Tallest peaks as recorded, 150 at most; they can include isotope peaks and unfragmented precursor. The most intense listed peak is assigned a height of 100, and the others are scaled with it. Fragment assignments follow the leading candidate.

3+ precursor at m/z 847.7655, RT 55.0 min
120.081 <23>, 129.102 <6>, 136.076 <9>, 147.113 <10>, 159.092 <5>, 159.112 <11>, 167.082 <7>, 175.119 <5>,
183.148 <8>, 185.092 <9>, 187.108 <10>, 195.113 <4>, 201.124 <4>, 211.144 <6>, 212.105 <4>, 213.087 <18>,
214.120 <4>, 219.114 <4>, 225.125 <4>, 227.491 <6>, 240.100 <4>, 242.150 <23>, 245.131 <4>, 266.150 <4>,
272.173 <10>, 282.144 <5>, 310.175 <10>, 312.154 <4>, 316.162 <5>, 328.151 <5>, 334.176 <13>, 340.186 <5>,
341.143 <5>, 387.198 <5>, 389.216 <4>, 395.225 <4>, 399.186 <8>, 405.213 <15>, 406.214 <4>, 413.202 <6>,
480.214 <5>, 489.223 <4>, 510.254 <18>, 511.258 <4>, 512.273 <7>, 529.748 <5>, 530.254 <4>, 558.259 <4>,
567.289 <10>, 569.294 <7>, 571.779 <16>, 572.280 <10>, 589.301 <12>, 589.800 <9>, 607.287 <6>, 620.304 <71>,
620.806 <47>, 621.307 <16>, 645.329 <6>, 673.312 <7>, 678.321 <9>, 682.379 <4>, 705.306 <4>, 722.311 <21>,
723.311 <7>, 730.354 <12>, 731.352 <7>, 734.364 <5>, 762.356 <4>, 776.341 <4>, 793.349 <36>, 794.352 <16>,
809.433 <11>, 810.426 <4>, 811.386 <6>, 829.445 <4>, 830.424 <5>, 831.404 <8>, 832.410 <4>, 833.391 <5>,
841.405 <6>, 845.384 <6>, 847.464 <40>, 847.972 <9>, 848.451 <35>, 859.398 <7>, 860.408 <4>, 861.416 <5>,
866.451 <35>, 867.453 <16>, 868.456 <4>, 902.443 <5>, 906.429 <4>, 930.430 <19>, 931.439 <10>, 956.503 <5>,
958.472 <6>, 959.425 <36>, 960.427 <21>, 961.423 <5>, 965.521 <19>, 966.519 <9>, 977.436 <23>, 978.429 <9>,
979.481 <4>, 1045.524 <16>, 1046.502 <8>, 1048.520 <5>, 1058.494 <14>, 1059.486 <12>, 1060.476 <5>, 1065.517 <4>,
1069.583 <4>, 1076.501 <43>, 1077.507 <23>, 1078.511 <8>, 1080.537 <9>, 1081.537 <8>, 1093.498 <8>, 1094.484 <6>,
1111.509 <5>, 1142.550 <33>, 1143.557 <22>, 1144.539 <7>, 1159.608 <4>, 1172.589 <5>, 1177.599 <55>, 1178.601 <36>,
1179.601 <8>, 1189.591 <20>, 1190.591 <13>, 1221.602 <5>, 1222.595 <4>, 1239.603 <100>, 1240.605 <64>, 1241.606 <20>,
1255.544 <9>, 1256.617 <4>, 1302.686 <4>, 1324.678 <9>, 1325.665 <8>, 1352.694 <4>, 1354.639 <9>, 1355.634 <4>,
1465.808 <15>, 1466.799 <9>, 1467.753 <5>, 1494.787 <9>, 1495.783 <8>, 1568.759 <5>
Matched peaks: 1177.599 y11+, 1178.601 y11+ isotope, 866.451 y8+, 120.081 imm F, 242.150 internal-AIG, 965.521 y9+, 867.453 y8+ isotope, 405.213 b4+, 334.176 b3+, 589.301 y11++, 159.112 a2+, 809.433 y7+, 187.108 b2+, 272.173 y2+, 1080.537 y10+, 136.076 imm Y, 966.519 y9+ isotope, 1324.678 y12+, 589.800 y11++ isotope, 1494.787 y14+, 1179.601 y11+ 2nd isotope, 1495.783 y14+ isotope, 1081.537 y10+ isotope, 399.186 internal-PETA, 512.273 internal-PETAI, 569.294 internal-PETAIG, 845.384 b8-H2O+, 175.119 y1+, 387.198 b4-H2O+, 316.162 b3-H2O+, 328.151 internal-PET, 406.214 b4+ isotope, 312.154 internal-PDV, 762.356 b7+, 214.120 internal-VGG, 868.456 y8+ 2nd isotope
Putative peptide: SVFAMPETAIGLFPDVGGGYFLPR (0.98)
Share of listed intensity explained: 25%
Bonds covered: 13 of 23
Residues the ladder does not order: S1-V2, M5-E7, T8-I10, G11-L12, G18-L22

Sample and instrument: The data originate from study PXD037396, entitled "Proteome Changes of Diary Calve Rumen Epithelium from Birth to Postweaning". Species sampled: Bos taurus. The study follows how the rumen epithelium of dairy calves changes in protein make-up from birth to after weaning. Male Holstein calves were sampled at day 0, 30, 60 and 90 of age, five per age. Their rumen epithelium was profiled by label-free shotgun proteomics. Sample conditions: strain: Holstein; material: rumen epithelium. The digesting enzyme was trypsin. Fragmentation by HCD; spectra measured on Q Exactive HF.